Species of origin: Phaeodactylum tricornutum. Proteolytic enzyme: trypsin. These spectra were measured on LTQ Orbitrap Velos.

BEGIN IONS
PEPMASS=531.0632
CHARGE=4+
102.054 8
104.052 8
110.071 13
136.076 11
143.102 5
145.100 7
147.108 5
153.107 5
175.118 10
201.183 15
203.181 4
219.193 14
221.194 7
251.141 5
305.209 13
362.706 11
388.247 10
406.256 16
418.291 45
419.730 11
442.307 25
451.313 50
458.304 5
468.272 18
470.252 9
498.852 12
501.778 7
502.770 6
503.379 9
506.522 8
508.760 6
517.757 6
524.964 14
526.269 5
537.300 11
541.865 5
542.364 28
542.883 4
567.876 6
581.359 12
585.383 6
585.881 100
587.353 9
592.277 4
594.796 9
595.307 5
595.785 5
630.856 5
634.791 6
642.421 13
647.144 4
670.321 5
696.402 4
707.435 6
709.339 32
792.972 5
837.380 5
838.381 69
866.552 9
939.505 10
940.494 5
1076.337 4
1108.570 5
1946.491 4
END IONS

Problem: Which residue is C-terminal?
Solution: That is lysine (K).

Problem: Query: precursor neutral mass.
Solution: Multiplying (m/z − 1.00728) by 4 gives a neutral mass of 2120.224 Da.

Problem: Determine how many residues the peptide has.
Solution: Number of residues: 11.

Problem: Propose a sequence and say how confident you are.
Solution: (+304.21)-TMGDEISSLK(+304.21)K(+304.21) - high

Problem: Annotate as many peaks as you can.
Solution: 451.313: y(1), 442.307: y(2)^2, 498.852: y(3)^2, 542.364: y(4)^2, 585.881: y(5)^2, 642.421: y(6)^2, 792.972: y(9)^2, 406.256: b(1), 537.300: b(2), 709.339: b(4), 838.381: b(5), 102.054: immonium E, 104.052: immonium M, 305.209: intact tag

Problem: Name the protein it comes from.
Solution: Uncharacterized protein (PTTT1_LOCUS33671, A0A8J9X6V0), residues 34 to 44.

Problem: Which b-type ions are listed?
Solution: b1, b2, b4 and b5.